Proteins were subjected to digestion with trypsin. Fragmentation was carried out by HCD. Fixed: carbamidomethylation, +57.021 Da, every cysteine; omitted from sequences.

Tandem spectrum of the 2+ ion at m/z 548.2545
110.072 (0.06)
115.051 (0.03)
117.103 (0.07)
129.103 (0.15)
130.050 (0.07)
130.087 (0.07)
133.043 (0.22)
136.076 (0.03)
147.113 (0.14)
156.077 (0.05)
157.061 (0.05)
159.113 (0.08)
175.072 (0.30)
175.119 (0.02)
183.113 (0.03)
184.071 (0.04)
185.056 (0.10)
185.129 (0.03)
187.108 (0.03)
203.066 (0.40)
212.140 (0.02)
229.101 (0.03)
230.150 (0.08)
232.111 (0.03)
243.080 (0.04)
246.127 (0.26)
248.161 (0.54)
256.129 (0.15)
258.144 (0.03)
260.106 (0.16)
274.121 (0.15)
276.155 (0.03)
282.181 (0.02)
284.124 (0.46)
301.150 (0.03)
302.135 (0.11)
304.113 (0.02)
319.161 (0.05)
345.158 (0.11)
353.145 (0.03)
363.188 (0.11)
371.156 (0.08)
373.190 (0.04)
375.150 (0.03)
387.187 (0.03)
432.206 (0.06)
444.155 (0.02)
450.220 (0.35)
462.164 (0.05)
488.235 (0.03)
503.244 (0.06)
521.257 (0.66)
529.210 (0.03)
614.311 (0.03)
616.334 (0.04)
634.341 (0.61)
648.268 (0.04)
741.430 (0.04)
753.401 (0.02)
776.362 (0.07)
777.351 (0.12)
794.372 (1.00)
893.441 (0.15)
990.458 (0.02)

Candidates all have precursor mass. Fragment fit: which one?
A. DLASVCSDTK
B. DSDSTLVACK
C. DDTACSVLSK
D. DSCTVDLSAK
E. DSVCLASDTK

E, namely DSVCLASDTK. Matched b and y ion counts: 5 for A, 3 for B, 1 for C, 3 for D and 11 for E.

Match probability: 0.99
Explained peaks: 147.113: y1 +K; 248.161: y2 +T; 363.188: y3 +D; 450.220: y4 +S; 521.257: y5 +A; 634.341: y6 +L; 794.372: y7 +C; 893.441: y8 +V; 203.066: b2 +DS; 302.135: b3 +V; 462.164: b4 +C; 129.103: y1-H2O; 130.087: y1-NH3; 230.150: y2-H2O; 432.206: y4-H2O; 503.244: y5-H2O; 616.334: y6-H2O; 776.362: y7-H2O; 777.351: y7-NH3; 185.056: b2-H2O; 284.124: b3-H2O; 444.155: b4-H2O; 175.072: a2; 159.113: internal SV-CO; 185.129: internal LA; 187.108: internal SV; 232.111: internal VC-CO; 246.127: internal CL-CO; 260.106: internal VC; 274.121: internal CL; 304.113: internal SDT; 345.158: internal CLA; 373.190: internal VCL; 375.150: internal ASDT; 387.187: internal LASD; 133.043: imm(C(cam))